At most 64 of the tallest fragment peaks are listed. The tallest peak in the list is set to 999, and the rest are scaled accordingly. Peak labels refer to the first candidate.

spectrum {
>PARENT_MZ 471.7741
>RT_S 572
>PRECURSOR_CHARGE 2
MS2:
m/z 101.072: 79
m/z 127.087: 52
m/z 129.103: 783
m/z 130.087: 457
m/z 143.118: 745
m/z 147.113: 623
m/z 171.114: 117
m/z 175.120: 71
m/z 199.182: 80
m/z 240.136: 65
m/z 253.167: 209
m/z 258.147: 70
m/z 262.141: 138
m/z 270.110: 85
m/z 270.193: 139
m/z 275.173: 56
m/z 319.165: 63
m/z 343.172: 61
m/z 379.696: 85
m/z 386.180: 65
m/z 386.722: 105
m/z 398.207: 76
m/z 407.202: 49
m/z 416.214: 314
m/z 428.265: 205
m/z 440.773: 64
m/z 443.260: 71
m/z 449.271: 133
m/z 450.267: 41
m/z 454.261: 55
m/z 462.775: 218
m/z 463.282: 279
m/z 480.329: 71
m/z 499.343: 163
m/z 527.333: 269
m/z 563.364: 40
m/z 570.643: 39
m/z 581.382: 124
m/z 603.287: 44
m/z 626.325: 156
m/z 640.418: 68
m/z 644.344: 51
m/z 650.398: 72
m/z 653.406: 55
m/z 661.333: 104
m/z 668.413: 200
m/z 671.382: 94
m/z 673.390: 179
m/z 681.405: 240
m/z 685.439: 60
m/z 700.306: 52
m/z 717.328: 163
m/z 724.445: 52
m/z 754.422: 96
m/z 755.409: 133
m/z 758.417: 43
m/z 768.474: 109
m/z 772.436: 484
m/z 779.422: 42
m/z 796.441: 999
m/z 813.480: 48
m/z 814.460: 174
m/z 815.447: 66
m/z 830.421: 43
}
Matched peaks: 147.113 y1, 262.141 y2, 319.165 y3, 416.214 y4, 258.147 y5^2+, 671.382 y6, 772.436 y7, 386.722 y7^2+, 443.260 y8^2+, 171.114 b2, 428.265 b4, 527.333 b5, 681.405 b7, 796.441 b8, 129.103 y1-H2O, 130.087 y1-NH3, 398.207 y4-H2O, 754.422 y7-H2O, 755.409 y7-NH3, 143.118 a2, 462.775 precursor-H2O^2+, 270.110 PGD internal
Top hit: GITRVPGDK
Estimated confidence: 99%
Modified residues: none
Chemical formula: C40H71N13O13
Bonds covered: 8 of 8
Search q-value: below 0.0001
Source protein: 3-phosphoshikimate 1-carboxyvinyltransferase (aroA, A0A1M6HH97)
Neutral mass: 941.534 Da

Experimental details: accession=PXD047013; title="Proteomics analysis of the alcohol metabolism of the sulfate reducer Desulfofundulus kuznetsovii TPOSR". Species sampled: Desulfofundulus sp. TPOSR. Sample conditions: strain: TPOSR (DSM 110707); genome: GCF_011393055.1; material: cells; treatment: lactate (20 mM) as electron donor; time: mid-exponential phase. The digest was prepared with trypsin. The instrument was Orbitrap Exploris 480, and the fragmentation method was HCD.